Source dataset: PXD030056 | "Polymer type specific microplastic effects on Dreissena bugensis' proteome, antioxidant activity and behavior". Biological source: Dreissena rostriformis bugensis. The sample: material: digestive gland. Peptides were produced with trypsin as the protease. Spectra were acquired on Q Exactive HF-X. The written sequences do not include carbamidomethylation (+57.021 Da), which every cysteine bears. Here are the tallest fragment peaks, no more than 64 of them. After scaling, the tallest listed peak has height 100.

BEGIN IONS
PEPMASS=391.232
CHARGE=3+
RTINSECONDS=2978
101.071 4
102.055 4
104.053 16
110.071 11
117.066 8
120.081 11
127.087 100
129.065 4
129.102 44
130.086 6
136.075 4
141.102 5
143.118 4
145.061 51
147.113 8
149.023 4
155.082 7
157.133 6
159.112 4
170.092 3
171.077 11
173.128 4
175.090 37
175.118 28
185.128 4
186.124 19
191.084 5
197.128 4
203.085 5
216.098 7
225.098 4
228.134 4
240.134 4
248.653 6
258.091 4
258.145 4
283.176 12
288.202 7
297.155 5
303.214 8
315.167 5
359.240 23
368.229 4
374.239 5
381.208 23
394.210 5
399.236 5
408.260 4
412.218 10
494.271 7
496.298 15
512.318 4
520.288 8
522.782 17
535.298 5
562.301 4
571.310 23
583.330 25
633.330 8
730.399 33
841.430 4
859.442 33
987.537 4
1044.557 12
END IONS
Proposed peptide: QILALSQDKR
How sure: strong, 85%
Modified residues: none | Molecular formula: C50H90N16O16 | Theoretical neutral mass: 1170.6721 Da | Share of listed intensity explained: 7% | Cleavages seen: 3 of 9 | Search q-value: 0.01 | Precursor neutral mass: 1170.674 Da | Order not fixed by the main ion series: Q1-L5, S6-D8
Explained peaks: y1 = 175.118, y5 = 633.330, y2 = 303.214, a1 = 101.071, b4-H2O = 408.260